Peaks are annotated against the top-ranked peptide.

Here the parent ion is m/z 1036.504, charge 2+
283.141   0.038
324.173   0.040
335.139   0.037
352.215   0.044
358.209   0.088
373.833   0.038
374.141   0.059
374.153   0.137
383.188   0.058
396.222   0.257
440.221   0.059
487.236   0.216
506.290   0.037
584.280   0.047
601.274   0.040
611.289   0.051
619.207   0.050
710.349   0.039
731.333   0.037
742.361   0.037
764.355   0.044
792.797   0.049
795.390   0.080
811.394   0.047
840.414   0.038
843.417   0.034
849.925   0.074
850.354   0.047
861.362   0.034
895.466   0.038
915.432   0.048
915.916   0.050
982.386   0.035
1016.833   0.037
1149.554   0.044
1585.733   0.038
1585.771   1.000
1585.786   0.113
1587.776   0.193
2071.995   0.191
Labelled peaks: y3 (358.21), b3 (374.15), b4 (487.24), b5 (584.28), y15(2+) (849.93), y10 (1149.55), y14 (1585.77), prec (2072.00)
Peptide matches:
1. NVC(cam)LPPEIPDGMMLFPNK | 0.90
Modified residues: carbamidomethylation on C3
Chemical formula: C92H146N22O26S3
Calculated monoisotopic mass: 2070.9941 Da
Backbone bonds with an ion: 5 of 17
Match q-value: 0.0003
Protein match: Complement component 6, duplicate 2 (LOC116034818, A0A8D0DE00)
Residues: 733-750

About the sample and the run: enzyme=trypsin. Mass spectrometer: timsTOF Pro.